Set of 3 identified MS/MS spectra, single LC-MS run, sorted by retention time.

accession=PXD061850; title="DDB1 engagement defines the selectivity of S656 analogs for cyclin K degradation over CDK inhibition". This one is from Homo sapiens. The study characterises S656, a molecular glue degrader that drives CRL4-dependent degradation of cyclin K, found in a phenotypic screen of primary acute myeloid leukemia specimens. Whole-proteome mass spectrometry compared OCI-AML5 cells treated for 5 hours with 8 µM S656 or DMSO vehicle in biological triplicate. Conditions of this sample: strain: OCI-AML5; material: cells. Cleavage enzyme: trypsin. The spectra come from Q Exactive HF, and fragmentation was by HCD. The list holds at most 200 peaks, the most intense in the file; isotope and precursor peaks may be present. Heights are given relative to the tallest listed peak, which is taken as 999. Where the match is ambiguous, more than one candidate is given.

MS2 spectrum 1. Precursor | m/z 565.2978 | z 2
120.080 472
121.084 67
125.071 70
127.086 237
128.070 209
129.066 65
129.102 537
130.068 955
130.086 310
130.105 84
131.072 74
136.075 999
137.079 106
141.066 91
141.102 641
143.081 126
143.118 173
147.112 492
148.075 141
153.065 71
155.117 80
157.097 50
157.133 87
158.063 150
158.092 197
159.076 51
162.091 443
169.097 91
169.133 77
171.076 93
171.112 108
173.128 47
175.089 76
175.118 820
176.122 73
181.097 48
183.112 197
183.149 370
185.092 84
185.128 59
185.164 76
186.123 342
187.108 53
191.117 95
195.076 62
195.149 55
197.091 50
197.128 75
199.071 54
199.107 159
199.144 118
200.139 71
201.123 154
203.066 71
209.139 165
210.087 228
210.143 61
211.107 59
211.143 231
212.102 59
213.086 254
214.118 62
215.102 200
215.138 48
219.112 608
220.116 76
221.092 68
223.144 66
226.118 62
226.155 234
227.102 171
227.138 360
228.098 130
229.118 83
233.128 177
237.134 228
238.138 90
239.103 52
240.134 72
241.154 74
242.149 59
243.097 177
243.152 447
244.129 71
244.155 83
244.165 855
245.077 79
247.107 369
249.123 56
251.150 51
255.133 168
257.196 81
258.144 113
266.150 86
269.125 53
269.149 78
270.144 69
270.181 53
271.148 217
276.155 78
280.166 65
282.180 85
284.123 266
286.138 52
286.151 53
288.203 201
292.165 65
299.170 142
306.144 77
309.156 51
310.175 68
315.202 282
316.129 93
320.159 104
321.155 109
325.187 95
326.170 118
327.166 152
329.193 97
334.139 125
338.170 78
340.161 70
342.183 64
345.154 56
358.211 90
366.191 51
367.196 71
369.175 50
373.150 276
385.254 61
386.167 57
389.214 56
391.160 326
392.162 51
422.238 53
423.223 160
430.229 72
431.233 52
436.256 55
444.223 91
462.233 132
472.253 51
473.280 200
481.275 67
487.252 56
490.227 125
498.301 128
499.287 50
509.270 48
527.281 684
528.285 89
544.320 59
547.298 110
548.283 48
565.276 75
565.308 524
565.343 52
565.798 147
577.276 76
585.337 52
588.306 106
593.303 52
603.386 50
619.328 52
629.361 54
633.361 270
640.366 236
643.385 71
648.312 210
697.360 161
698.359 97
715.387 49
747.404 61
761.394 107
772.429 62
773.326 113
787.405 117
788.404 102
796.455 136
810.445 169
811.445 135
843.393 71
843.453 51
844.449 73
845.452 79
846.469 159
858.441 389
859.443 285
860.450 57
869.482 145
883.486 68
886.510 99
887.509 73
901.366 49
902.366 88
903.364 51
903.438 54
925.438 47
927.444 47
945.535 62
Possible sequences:
- [Delta:H(2)C(2)]-YGSGVLPDAPK [90%]
Calculated mass: 1128.5815 Da; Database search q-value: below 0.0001; Precursor neutral mass: 1128.581 Da
Ions assigned: y1-H2O+ = 129.102, y1-NH3+ = 130.086, y1-H2O+ 13C = 130.105, imm Y = 136.075, imm Y 13C = 137.079, y1+ = 147.112, a1+ = 162.091, a2+ = 219.112, a2+ 13C = 220.116, int(SGV-H2O) = 226.118, y2-H2O+ = 226.155, y2-NH3+ = 227.138, int(SGV) = 244.129, y2+ = 244.165, b2+ = 247.107, int(GVL) = 270.181, int(PDA) = 284.123, a3+ = 306.144, y3+ = 315.202, b3-H2O+ = 316.129, int(LPD) = 326.170, b3+ = 334.139, b4-H2O+ = 373.150, b4+ = 391.160, b4+ 13C = 392.162, y4+ = 430.229, a5+ = 462.233, b5+ = 490.227, y5-H2O+ = 509.270, y5+ = 527.281, y5+ 13C = 528.285, y6+ = 640.366, y8+ = 796.455, y9+ = 883.486

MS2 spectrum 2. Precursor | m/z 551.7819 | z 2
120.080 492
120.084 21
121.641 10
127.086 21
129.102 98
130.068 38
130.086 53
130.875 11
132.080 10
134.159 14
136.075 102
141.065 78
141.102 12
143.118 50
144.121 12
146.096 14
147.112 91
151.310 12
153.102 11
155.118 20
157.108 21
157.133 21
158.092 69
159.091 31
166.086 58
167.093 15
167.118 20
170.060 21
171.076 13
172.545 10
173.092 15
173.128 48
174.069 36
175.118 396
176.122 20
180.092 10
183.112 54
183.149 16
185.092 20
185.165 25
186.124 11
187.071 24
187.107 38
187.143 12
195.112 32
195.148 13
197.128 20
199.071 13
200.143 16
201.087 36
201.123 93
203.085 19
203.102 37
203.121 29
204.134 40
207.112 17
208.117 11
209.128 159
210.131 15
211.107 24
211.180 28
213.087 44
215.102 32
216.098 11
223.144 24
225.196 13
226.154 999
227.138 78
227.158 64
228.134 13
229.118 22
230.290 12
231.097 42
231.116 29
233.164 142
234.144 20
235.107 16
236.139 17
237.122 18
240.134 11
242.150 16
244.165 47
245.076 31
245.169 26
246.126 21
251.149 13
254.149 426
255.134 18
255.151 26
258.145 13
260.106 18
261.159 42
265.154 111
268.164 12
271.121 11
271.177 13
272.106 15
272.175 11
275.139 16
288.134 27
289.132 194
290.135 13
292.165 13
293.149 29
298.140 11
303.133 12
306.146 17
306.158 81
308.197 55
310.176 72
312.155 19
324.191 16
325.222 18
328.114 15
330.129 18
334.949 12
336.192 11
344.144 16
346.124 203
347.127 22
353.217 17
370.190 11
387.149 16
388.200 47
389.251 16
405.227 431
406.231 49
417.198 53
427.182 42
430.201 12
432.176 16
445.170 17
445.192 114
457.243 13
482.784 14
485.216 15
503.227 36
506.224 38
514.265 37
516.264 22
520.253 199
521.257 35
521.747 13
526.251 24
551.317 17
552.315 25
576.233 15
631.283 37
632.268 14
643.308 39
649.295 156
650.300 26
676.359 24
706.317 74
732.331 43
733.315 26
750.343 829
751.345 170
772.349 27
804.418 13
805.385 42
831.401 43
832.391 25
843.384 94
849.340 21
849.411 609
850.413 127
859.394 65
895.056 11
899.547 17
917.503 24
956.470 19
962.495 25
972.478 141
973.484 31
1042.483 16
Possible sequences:
- [Delta:H(2)C(2)]-NLVTEDVMR [90%]
Calculated mass: 1101.5488 Da; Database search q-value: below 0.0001; Precursor neutral mass: 1101.549 Da
Ions assigned: b1+ = 141.065, y1-H2O+ = 157.108, y1-NH3+ = 158.092, int(VT-CO) = 173.128, y1+ = 175.118, y1+ 13C = 176.122, int(VT-H2O) = 183.112, int(DV-CO) = 187.107, int(VT) = 201.123, int(TE-CO) = 203.102, int(VM-CO) = 203.121, int(TE-H2O) = 213.087, int(DV) = 215.102, a2+ = 226.154, a2+ 13C = 227.158, int(TE) = 231.097, int(VM) = 231.116, b2-H2O+ = 236.139, b2-NH3+ = 237.122, int(ED) = 245.076, b2+ = 254.149, b2+ 13C = 255.151, y2-NH3+ = 289.132, y2-NH3+ 13C = 290.135, y2+ = 306.158, a3+ = 325.222, int(TED-H2O) = 328.114, b3-NH3+ = 336.192, int(EDV) = 344.144, int(TED) = 346.124, int(TED) 13C = 347.127, b3+ = 353.217, y3-NH3+ = 388.200, y3+ = 405.227, y3+ 13C = 406.231, int(VTED) = 445.192, y4-NH3+ = 503.227, y4+ = 520.253, y4+ 13C = 521.257, y5-H2O+ = 631.283, y5-NH3+ = 632.268, y5+ = 649.295, y5+ 13C = 650.300, y6-H2O+ = 732.331, y6-NH3+ = 733.315, y6+ = 750.343, y6+ 13C = 751.345, y7-H2O+ = 831.401, y7-NH3+ = 832.391, y7+ = 849.411, y7+ 13C = 850.413, y8+ = 962.495

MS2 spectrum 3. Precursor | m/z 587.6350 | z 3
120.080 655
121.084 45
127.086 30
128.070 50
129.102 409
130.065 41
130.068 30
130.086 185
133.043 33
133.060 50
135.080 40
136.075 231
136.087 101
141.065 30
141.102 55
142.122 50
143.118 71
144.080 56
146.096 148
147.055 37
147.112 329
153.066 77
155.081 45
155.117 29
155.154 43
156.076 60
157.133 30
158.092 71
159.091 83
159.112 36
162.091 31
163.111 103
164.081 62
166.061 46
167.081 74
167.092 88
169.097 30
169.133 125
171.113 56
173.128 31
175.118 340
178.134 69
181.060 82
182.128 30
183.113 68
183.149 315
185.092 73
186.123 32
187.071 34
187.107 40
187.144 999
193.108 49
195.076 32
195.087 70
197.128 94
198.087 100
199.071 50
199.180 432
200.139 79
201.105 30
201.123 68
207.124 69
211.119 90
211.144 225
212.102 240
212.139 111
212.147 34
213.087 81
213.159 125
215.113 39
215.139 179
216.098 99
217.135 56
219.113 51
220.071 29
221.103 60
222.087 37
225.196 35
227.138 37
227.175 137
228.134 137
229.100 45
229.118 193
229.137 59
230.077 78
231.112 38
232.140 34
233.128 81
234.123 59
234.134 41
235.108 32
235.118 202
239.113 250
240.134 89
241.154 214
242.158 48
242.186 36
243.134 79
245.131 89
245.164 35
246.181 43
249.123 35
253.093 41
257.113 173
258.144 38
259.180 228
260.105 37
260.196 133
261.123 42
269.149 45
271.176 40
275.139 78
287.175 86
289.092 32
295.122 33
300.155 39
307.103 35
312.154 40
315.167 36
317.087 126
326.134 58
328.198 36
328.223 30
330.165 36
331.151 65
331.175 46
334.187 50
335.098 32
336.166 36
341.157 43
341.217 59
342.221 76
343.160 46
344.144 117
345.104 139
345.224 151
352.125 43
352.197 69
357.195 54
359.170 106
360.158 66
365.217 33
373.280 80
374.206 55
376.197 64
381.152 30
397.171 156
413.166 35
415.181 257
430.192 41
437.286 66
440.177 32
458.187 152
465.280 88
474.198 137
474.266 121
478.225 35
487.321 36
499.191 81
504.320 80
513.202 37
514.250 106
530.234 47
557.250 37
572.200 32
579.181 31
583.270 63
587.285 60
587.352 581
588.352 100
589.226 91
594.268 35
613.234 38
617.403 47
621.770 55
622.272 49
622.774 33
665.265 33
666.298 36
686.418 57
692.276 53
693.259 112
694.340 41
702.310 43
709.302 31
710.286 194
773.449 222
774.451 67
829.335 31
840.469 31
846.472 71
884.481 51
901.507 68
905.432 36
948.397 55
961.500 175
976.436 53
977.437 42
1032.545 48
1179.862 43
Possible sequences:
- [Delta:H(2)C(2)]-TESAVSQMQSVIELGR [85%]
- another sequence or form [15%]
Calculated mass: 1759.8774 Da; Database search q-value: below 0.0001; Precursor neutral mass: 1759.883 Da
Ions assigned: b1+ = 128.070, y1-NH3+ = 158.092, y1+ = 175.118, y2-NH3+ = 215.113, a2+ = 229.118, y2+ = 232.140, b2+ = 257.113, b3-H2O+ = 326.134, y3-NH3+ = 328.198, b3+ = 344.144, y3+ = 345.224, b4-H2O+ = 397.171, b4+ = 415.181, y4+ = 474.266, b5+ = 514.250, b6-H2O+ = 583.270, y6+ = 686.418, y7+ = 773.449, y7+ 13C = 774.451, y8-NH3+ = 884.481, y8+ = 901.507, y9+ = 1032.545